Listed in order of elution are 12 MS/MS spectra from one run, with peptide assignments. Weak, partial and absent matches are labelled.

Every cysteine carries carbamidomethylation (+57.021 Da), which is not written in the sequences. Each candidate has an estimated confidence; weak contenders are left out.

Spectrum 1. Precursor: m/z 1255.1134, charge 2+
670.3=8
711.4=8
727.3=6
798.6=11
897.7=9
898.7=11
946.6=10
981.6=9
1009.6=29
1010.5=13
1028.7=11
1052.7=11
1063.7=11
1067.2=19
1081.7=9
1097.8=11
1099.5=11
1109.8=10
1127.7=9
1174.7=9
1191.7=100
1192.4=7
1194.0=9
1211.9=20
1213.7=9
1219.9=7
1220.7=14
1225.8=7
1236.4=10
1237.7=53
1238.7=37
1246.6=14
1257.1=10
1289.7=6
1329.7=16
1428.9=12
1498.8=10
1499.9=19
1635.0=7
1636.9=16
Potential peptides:
  NYVNGSTHHAVMVAEVQHGVTTR as its M+2 isotope [40%]
  NYVN(deam)GSTHHAVMVAEVQHGVTTR as its M+1 isotope [25%]
  NYVNGSTHHAVMVAEVQ(deam)HGVTTR as its M+1 isotope [10%]
  N(deam)YVNGSTHHAVMVAEVQHGVTTR as its M+1 isotope [5%]
  other [20%]
Fragment assignments, assuming the first:
670.3  y6
798.6  y7 +Q
897.7  y8 +V
1097.8  y10 +AE
1635.0  y15
1081.7  b10
1063.7  b10-H2O

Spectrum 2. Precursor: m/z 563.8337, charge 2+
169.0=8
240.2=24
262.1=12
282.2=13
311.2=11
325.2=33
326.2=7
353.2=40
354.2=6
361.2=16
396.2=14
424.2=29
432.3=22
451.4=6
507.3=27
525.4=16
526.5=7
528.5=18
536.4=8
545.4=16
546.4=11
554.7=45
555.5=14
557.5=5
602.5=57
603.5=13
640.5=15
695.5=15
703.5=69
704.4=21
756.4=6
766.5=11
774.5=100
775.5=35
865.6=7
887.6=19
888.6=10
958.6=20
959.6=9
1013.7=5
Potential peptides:
  APAIATGLAVSR [99%]
Share of listed intensity explained: 88%; Cleavages seen: 10 of 11; Order not shown by the fragments: S11-R12
Fragment assignments:
262.1  y2 +SR
361.2  y3 +V
432.3  y4 +A
545.4  y5 +L
602.5  y6 +G
703.5  y7 +T
774.5  y8 +A
887.6  y9 +I
958.6  y10 +A
528.5  y11++ +P
169.0  b2 +AP
240.2  b3 +A
353.2  b4 +I
424.2  b5 +A
525.4  b6 +T
695.5  b8 +GL
766.5  b9 +A
865.6  b10 +V
756.4  y8-H2O
507.3  b6-H2O
325.2  a4
396.2  a5
554.7  p-H2O++
354.2  b4 iso1
526.5  b6 iso1
603.5  y6 iso1
704.4  y7 iso1
775.5  y8 iso1
888.6  y9 iso1
959.6  y10 iso1

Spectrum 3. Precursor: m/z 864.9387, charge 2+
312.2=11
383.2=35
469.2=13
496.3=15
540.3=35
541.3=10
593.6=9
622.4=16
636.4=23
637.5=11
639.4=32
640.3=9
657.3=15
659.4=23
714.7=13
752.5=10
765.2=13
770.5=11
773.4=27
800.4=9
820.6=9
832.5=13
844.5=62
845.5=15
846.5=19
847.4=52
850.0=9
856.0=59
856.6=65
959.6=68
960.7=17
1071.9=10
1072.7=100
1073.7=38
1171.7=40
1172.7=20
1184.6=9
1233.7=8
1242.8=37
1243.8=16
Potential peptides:
  EATGQAVLN(deam)ANYIAHR [95%]
Share of listed intensity explained: 74%; Cleavages seen: 13 of 15; Order not shown by the fragments: G4-Q5, H15-R16
Fragment assignments:
312.2  y2 +HR
383.2  y3 +A
496.3  y4 +I
659.4  y5 +Y
773.4  y6 +N
844.5  y7 +A
959.6  y8 +N(deam)
1072.7  y9 +L
1171.7  y10 +V
1242.8  y11 +A
714.7  y13++ +GQ
765.2  y14++ +T
800.4  y15++ +A
657.3  b7
770.5  b8 +L
1233.7  b12
469.2  b5-H2O
540.3  b6-H2O
639.4  b7-H2O
752.5  b8-H2O
856.0  p-H2O++
845.5  y7 iso1
960.7  y8 iso1
1073.7  y9 iso1
1172.7  y10 iso1
1243.8  y11 iso1

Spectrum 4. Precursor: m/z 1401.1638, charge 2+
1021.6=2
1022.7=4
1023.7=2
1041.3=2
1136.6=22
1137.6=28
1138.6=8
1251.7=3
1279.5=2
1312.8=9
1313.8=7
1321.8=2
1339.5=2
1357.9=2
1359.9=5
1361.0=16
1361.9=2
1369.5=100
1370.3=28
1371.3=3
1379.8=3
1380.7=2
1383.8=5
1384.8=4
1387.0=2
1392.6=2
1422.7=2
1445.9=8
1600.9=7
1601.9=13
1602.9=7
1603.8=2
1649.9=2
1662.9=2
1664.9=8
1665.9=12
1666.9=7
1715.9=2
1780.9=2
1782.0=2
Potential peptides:
  RSEVFTTAEDN(deam)QPSVM(ox)IQVYQGER [60%]
  RSEVFTTAEDNQ(deam)PSVM(ox)IQVYQGER [20%]
  other [20%]
Fragment assignments, assuming the first:
1665.9  y14
1780.9  y15 +D
1021.6  b9
1136.6  b10 +D
1251.7  b11 +N(deam)
1379.8  b12 +Q
1662.9  b15 +PSV
1380.7  b12 iso1
1666.9  y14 iso1
1782.0  y15 iso1

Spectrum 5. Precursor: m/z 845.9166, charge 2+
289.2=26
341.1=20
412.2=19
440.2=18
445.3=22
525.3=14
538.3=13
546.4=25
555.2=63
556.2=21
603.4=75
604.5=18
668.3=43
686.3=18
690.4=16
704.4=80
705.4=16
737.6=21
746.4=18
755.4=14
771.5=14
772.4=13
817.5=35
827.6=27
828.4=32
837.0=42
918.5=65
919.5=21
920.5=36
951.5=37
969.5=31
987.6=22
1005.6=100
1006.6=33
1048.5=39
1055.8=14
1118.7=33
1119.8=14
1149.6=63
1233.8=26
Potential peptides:
  EN(deam)NVDLSTLTGTGVGGR [50%]
  ENN(deam)VDLSTLTGTGVGGR [45%]
Fragment assignments, assuming the first:
289.2  y3 +GGR
445.3  y5 +GV
546.4  y6 +T
603.4  y7 +G
704.4  y8 +T
817.5  y9 +L
918.5  y10 +T
1005.6  y11 +S
1118.7  y12 +L
1233.8  y13 +D
686.3  b6
341.1  b3-H2O
440.2  b4-H2O
555.2  b5-H2O
668.3  b6-H2O
755.4  b7-H2O
969.5  b9-H2O
987.6  b9 or y11-H2O
837.0  p-H2O++
604.5  y7 iso1
705.4  y8 iso1
919.5  y10 iso1
1006.6  y11 iso1
1119.8  y12 iso1

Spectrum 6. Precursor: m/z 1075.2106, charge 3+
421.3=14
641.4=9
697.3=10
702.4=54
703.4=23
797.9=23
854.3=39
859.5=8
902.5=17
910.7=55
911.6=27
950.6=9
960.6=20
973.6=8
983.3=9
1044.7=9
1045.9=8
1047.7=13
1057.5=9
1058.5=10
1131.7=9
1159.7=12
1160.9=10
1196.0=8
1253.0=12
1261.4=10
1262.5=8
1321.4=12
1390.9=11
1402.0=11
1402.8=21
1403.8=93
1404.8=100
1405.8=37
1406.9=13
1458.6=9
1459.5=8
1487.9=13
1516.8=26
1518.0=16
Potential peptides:
  VVFVHN(deam)YNVSPAEHIIPAADVSEQISMAGK [25%]
  VVFVHNYN(deam)VSPAEHIIPAADVSEQISMAGK [15%]
  other [60%]
Fragment assignments, assuming the first:
950.6  y9
1403.8  y14
702.4  y14++
1516.8  y15 +I
960.6  y27+++
697.3  b6
797.9  b14++
854.3  b15++ +I
910.7  b16++ +I
1404.8  y14 iso1
1518.0  y15 iso1

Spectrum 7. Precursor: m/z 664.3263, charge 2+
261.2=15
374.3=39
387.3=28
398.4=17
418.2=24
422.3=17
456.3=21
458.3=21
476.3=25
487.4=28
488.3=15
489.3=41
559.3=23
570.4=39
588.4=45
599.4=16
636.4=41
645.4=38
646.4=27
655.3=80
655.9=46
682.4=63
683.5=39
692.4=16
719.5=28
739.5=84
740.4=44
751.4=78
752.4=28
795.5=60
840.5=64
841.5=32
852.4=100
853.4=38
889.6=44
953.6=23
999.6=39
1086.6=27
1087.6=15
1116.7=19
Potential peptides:
  LGASFTN(deam)FAGWR [99%]
Share of listed intensity explained: 40%; Cleavages seen: 7 of 11; Order not shown by the fragments: L1-A3, G10-R12
Fragment assignments:
418.2  y3 +GWR
489.3  y4 +A
636.4  y5 +F
751.4  y6 +N(deam)
852.4  y7 +T
999.6  y8 +F
1086.6  y9 +S
476.3  b5
692.4  b7 +TN(deam)
458.3  b5-H2O
559.3  b6-H2O
655.3  p-H2O++
752.4  y6 iso1
853.4  y7 iso1
1087.6  y9 iso1

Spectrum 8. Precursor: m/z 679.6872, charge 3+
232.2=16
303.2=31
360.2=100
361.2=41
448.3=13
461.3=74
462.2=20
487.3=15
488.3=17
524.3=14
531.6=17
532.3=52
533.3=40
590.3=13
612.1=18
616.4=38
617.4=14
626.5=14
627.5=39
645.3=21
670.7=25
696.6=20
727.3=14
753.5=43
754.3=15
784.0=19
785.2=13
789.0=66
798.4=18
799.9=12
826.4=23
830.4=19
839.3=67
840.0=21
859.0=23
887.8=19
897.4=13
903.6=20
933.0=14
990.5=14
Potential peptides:
  MIEIEPIYTTEAIATGAGR as its M+1 isotope [99%]
Share of listed intensity explained: 46%; Cleavages seen: 10 of 18; Order not shown by the fragments: M1-I4, P6-I7, T9-A12, G18-R19
Fragment assignments:
232.2  y2 +GR
303.2  y3 +A
360.2  y4 +G
461.3  y5 +T
532.3  y6 +A
645.3  y7 +I
524.3  y11++
487.3  b4
616.4  b5 +E
826.4  b7 +PI
696.6  b12++
839.3  b15++ +IAT
462.2  y5 iso1
617.4  b5 iso1

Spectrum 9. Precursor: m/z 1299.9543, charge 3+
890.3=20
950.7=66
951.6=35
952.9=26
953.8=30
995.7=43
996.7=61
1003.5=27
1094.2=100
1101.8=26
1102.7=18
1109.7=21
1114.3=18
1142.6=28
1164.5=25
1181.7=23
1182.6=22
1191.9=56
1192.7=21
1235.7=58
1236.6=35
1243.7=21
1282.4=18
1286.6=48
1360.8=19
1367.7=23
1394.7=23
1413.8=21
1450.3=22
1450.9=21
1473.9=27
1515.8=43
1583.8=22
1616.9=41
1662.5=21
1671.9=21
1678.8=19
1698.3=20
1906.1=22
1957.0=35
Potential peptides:
  GM(ox)LDAACCGEVFTSPVPDQ(deam)VMAATHAVDGGAGVLHIVK [45%]
  other [55%]
Fragment assignments:
950.7  y10
1164.5  y12 +VD
1094.2  y22++
1286.6  y26++
1662.5  y32++
1698.3  y33++ +A
1515.8  b14
1367.7  b26++
1235.7  y13 or y25++
1473.9  y15 or y29++
951.6  y10 iso1

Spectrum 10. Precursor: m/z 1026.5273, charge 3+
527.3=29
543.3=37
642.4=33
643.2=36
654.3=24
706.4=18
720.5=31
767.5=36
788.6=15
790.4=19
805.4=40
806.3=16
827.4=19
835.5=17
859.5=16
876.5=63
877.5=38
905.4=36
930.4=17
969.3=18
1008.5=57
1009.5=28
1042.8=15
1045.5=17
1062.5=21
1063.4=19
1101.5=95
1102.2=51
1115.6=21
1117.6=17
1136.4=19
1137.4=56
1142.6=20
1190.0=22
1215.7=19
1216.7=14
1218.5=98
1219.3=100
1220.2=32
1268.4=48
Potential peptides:
  DLGADAVYAWPTAEIAVMGAAGAAN(deam)VIFRR [40%]
  other [60%]
Fragment assignments:
1008.5  y20++
1218.5  y23++ +YAW
1268.4  y24++ +V
543.3  b6
642.4  b7 +V
1062.5  b10 +YAW
805.4  y6 or b8
859.5  y7-NH3 or b9-NH3
876.5  y7 or b9
1101.5  b23++ or y21++
1137.4  y22++ or b24++

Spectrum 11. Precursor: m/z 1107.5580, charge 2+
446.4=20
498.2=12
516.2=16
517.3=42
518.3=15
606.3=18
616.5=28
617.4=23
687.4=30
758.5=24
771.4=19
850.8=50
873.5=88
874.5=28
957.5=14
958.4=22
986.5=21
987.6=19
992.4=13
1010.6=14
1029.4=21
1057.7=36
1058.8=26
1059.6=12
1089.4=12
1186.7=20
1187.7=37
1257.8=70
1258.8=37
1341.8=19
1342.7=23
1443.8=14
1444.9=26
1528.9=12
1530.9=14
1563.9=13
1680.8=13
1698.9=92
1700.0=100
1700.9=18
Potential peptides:
  N(deam)GTLEPASWAEAIDAAVAGLTR [80%]
  other [20%]
Fragment assignments:
446.4  y4
517.3  y5 +A
616.5  y6 +V
687.4  y7 +A
758.5  y8 +A
873.5  y9 +D
986.5  y10 +I
1057.7  y11 +A
1186.7  y12 +E
1257.8  y13 +A
1443.8  y14 +W
1530.9  y15 +S
1698.9  y17 +PA
516.2  b5
771.4  b8 +PAS
957.5  b9 +W
1341.8  b13
498.2  b5-H2O
1010.6  b10-H2O
1680.8  b17-NH3
518.3  y5 iso1
874.5  y9 iso1
1058.8  y11 iso1
1258.8  y13 iso1
1700.0  y17 iso1

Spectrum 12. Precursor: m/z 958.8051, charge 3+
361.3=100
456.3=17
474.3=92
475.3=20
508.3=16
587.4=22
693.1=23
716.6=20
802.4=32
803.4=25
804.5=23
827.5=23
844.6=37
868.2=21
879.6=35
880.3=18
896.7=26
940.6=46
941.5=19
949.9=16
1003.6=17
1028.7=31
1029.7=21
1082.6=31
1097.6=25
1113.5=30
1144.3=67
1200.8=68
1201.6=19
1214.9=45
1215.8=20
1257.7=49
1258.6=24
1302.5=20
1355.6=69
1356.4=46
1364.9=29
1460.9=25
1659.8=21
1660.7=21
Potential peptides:
  FGEMEVWAM(ox)EAYGAAWALQELLTIK as its M+1 isotope [85%]
  FGEM(ox)EVWAMEAYGAAWALQELLTIK as its M+1 isotope [15%]
Share of listed intensity explained: 64%; Cleavages seen: 11 of 24; Order not shown by the fragments: F1-V6, A8-M9, E10-Y12, G13-A15, A17-L18, T23-K25
Fragment assignments, assuming the first:
361.3  y3 +TIK
474.3  y4 +L
587.4  y5 +L
716.6  y6 +E
844.6  y7 +Q
1028.7  y9 +AL
1214.9  y10 +W
693.1  b6
879.6  b7 +W
1097.6  b9 +AM(ox)
1460.9  b12 +EAY
1659.8  b15 +GAA
1144.3  b20++
1200.8  b21++ +L
456.3  y4-H2O
827.5  y7-NH3
940.6  y8-NH3
880.3  y16-H2O++
949.9  b17-H2O++
475.3  y4 iso1
941.5  y8-NH3 iso1
1029.7  y9 iso1
1215.8  y10 iso1
1660.7  b15 iso1

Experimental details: Species of origin: Cutibacterium granulosum DSM 20700. Proteins were proteolysed with trypsin. Mass spectrometer: Orbitrap Fusion Lumos. Fragmentation method: CID. Fragment masses are of low resolution, good to about 0.5 m/z.